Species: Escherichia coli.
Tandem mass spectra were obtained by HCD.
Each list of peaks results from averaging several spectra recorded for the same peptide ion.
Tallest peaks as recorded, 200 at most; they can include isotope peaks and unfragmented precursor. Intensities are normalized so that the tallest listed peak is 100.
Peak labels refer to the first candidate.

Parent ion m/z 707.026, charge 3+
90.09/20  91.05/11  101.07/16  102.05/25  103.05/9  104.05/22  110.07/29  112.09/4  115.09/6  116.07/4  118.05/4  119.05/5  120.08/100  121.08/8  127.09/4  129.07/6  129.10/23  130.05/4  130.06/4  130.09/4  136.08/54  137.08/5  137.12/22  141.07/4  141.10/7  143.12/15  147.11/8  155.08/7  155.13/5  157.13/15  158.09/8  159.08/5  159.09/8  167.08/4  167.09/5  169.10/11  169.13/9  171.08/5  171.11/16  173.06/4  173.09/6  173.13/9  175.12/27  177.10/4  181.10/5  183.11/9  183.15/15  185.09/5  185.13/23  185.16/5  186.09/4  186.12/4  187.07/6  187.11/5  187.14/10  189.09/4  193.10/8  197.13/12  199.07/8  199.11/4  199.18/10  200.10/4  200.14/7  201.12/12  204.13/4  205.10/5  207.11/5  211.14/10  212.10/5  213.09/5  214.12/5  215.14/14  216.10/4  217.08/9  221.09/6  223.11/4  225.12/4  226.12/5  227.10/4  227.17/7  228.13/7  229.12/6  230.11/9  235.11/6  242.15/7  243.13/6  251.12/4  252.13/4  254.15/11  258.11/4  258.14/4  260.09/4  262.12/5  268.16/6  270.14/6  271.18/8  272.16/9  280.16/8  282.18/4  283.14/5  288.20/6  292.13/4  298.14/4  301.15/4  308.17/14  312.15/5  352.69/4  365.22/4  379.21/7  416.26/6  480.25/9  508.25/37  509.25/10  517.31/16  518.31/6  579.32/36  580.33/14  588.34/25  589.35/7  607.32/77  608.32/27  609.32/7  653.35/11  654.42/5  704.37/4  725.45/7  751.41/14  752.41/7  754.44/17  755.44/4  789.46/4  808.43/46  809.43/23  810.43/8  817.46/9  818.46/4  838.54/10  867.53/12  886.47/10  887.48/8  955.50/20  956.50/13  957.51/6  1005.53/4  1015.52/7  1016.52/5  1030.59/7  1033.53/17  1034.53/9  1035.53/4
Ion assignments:
| m/z | ion |
|---|---|
| 101.07 | imm Q |
| 102.05 | imm E |
| 104.05 | imm M |
| 110.07 | imm H |
| 112.09 | imm R-NH3 |
| 120.08 | imm F |
| 121.08 | imm F iso1 |
| 136.08 | imm Y |
| 137.08 | imm Y iso1 |
| 155.08 | AT-H2O internal |
| 158.09 | y1-NH3 |
| 169.13 | VP-CO internal |
| 173.09 | AT internal |
| 173.13 | LS-CO internal |
| 175.12 | y1 |
| 177.10 | FG-CO internal |
| 183.11 | LS-H2O internal |
| 183.15 | PL-CO internal |
| 189.09 | SE-CO internal |
| 193.10 | GY-CO internal |
| 197.13 | VP internal |
| 199.07 | SE-H2O internal |
| 201.12 | LS internal |
| 205.10 | FG internal |
| 207.11 | YA-CO internal |
| 211.14 | PL internal |
| 212.10 | TQ-H2O internal |
| 217.08 | SE internal |
| 221.09 | GY internal |
| 229.12 | EV internal |
| 230.11 | TQ internal |
| 235.11 | YA internal |
| 242.15 | QL internal |
| 271.18 | y2-NH3 |
| 283.14 | ATQ-H2O internal |
| 288.20 | y2 |
| 292.13 | GYA internal |
| 301.15 | ATQ internal |
| 308.17 | b2 |
| 352.69 | b6++ |
| 379.21 | b3 |
| 416.26 | y3 |
| 480.25 | a4 |
| 508.25 | b4 |
| 509.25 | b4 iso1 |
| 517.31 | y4 |
| 518.31 | y4 iso1 |
| 579.32 | a5 |
| 580.33 | a5 iso1 |
| 588.34 | y5 |
| 589.35 | y5 iso1 |
| 607.32 | b5 |
| 608.32 | b5 iso1 |
| 609.32 | b5 iso2 |
| 704.37 | b6 |
| 751.41 | y6 |
| 752.41 | y6 iso1 |
| 789.46 | a7 |
| 808.43 | y7 |
| 809.43 | y7 iso1 |
| 810.43 | y7 iso2 |
| 817.46 | b7 |
| 818.46 | b7 iso1 |
| 886.47 | b8-H2O |
| 887.48 | b8-H2O iso1 |
| 955.50 | y8 |
| 956.50 | y8 iso1 |
| 957.51 | y8 iso2 |
| 1005.53 | a9 |
| 1015.52 | b9-H2O |
| 1016.52 | b9-H2O iso1 |
| 1033.53 | b9 |
| 1034.53 | b9 iso1 |
| 1035.53 | b9 iso2 |
Putative peptide: IH[Carbamidomethyl]AEVPLSEMFGYATQLR, 60% or [Carbamidomethyl]-IHAEVPLSEMFGYATQLR, 35%
The doubt is over which residue is modified.
Source protein: Elongation factor G (fusA, P0A6M8) | Position in protein: 654-671 | Species: Escherichia coli